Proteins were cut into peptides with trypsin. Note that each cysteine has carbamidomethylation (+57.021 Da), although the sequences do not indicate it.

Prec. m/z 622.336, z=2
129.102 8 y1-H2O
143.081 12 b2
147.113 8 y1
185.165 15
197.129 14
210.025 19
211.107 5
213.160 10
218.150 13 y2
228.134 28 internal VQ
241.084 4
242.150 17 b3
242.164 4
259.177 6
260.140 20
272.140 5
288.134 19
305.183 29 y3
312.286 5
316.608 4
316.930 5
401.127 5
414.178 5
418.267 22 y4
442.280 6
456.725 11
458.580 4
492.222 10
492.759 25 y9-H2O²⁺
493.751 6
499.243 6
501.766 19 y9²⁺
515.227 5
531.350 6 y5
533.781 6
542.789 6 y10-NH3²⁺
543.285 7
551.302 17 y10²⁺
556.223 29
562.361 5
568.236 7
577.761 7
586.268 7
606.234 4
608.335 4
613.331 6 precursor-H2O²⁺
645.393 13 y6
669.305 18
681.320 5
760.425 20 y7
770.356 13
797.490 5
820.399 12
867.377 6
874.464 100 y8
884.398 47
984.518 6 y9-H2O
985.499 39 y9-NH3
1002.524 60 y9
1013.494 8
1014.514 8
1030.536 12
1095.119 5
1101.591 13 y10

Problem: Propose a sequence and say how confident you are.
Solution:
* AAVQNDNILSAK (confidence 99%)